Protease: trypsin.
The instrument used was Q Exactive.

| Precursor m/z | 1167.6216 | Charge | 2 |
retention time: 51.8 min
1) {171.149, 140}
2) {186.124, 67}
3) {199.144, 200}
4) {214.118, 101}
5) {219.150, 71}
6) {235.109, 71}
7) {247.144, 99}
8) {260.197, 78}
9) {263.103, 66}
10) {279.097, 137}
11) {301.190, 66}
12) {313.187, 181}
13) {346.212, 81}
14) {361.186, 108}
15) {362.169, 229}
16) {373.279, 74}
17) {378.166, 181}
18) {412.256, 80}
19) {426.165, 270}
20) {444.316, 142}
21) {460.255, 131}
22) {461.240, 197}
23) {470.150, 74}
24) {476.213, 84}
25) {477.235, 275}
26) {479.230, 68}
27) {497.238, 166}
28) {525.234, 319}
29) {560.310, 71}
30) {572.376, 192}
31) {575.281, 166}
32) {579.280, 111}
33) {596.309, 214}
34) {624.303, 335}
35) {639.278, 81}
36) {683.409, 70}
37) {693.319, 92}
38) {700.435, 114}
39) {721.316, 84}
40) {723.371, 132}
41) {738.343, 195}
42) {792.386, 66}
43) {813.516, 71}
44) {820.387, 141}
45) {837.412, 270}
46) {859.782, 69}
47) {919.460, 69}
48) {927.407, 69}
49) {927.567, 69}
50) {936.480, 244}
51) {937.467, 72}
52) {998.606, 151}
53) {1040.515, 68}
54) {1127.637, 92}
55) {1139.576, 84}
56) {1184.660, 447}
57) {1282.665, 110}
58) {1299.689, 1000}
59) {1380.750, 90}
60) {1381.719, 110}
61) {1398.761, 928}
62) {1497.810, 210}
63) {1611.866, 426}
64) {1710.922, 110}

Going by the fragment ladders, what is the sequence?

The precursor at m/z 1167.6216 with charge 2+ has a neutral mass of 2333.229 Da.

Stepping through the y ions from the C-terminus, beginning from water plus a proton (19.018):
y2 260.197: +241.179 = possibly K + L/I (order not shown)
y3 373.279: +113.082 = L/I
y4 444.316: +71.037 = A
y5 572.376: +128.060 = Q
y6 700.435: +128.059 = Q
y7 813.516: +113.081 = L/I
y8 927.567: +114.051 = N
y9 998.606: +71.039 = A
y10 1127.637: +129.031 = E
y11 1184.660: +57.023 = G
y12 1299.689: +115.029 = tentatively D
y13 1398.761: +99.072 = V
y14 1497.810: +99.049 = V
y15 1611.866: +114.056 = N
y16 1710.922: +99.056 = V
How far from the last y ion to MH+? 623.31 = a stretch that the mass alone does not identify

Reading from the N-terminal end, the b series starts at a proton (1.007):
b2 199.144: +198.137 = tentatively V + V
b4 477.235: +278.091 = possibly D + Y, or F + M, or M + M(+15.99) (order not shown)
b5 624.303: +147.068 = F
b6 723.371: +99.068 = V
b7 837.412: +114.041 = N
b8 936.480: +99.068 = V

Together the steps give [198.137 Da][278.091 Da]FVNVV[115.029 Da]GEANLQQAL[241.179 Da], with each open stretch written as its mass. Leu and Ile weigh the same, so both are written L.

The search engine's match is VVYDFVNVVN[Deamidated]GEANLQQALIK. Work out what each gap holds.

198.137: VV, 198.137 by calculation
278.091: YD, 278.090 by calculation
115.029: N[Deamidated], 115.027 by calculation
241.179: IK, 241.179 by calculation
Total: 2333.227 Da calculated, 2333.229 Da from the precursor.

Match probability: 99%
Matched peaks: [(171.15, "a2"), (186.12, "int VN-CO"), (199.14, "b2"), (214.12, "int VN"), (219.15, "int FV-CO"), (235.11, "int DF-CO"), (247.14, "int FV"), (260.20, "y2"), (263.10, "int DF"), (279.10, "int YD"), (313.19, "int VNV"), (361.19, "int FVN"), (362.17, "int DFV"), (373.28, "y3"), (378.17, "int VYD"), (412.26, "int VNVV"), (426.17, "int YDF"), (444.32, "y4"), (460.26, "int FVNV"), (476.21, "int DFVN"), (477.24, "b4"), (525.23, "int VYDF"), (572.38, "y5"), (596.31, "a5"), (624.30, "b5"), (683.41, "y6-NH3"), (700.44, "y6"), (723.37, "b6"), (813.52, "y7"), (820.39, "b7-NH3"), (837.41, "b7"), (919.46, "b8-NH3"), (927.57, "y8"), (936.48, "b8"), (998.61, "y9"), (1127.64, "y10"), (1184.66, "y11"), (1282.67, "y12-NH3"), (1299.69, "y12"), (1380.75, "y13-H2O"), (1381.72, "y13-NH3"), (1398.76, "y13"), (1497.81, "y14"), (1611.87, "y15"), (1710.92, "y16")]